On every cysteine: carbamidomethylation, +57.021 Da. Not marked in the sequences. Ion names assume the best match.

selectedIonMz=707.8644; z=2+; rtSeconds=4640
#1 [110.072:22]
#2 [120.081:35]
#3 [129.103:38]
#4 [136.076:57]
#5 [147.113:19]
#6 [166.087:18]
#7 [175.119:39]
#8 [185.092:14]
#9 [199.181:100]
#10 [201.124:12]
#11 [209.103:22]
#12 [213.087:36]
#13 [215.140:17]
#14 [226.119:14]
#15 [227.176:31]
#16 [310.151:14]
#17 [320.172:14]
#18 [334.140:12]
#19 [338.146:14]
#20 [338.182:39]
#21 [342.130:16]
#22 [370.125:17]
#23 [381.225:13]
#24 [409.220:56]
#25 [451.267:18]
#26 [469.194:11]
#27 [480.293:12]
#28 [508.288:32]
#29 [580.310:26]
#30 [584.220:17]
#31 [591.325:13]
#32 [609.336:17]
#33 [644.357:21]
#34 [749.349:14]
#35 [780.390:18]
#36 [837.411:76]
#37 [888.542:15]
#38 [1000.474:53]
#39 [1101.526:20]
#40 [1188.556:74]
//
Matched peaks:
imm. Y	136.08
y1	175.12
a2	199.18
LS internal	201.12
b2	227.18
y2-H2O	320.17
y2	338.18
y3	451.27
y4	580.31
y6	780.39
y7	837.41
y8	1000.47
y9	1101.53
y10	1188.56
Interpretation: LLSTYGAEELYR [99%]
Intensity explained: 52%; Bond coverage: 9 of 11; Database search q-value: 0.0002; From protein: Rho guanine nucleotide exchange factor 38 (Arhgef38, Q80VK6); Position in protein: 576-587; Measured neutral mass: 1413.714 Da; Order not shown by the fragments: A7-E8

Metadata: Species sampled: Mus musculus. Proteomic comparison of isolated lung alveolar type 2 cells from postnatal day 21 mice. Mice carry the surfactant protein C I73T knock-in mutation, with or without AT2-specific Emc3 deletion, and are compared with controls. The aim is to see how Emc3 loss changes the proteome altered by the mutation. Conditions of this sample: strain: C57BL/6J; material: isolated lung alveolar type 2 cells; genotype: Sftpc I73T knock-in with Emc3 deletion in AT2 cells (I73T/CreERT;Emc3 flox/flox). Proteolysis: trypsin. Instrument: Q Exactive HF; fragmentation: HCD.